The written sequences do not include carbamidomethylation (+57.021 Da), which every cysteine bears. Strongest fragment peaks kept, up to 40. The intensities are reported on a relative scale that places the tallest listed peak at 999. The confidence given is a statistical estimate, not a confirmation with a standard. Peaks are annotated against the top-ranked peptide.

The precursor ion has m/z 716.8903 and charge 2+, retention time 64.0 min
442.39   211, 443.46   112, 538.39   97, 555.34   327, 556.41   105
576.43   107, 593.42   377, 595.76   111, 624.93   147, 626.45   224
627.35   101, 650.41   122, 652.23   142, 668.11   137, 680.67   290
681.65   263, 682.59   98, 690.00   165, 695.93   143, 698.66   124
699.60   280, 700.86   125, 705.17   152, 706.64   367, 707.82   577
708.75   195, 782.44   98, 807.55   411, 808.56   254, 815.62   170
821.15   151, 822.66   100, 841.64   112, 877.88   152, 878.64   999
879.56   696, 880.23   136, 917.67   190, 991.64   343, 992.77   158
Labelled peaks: none made
Peptide: no peptide assigned
Precursor neutral mass: 1431.766 Da

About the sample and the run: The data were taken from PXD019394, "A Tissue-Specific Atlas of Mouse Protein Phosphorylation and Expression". Sample organism: Mus musculus. Experimental condition: run type: fraction series; material: brain; extract: whole proteome, in-gel tryptic digest; fraction: 7. Protease used: trypsin. Peptides were fragmented with CID and the spectra were recorded on LTQ Orbitrap. Fragment tolerance: 0.5 m/z.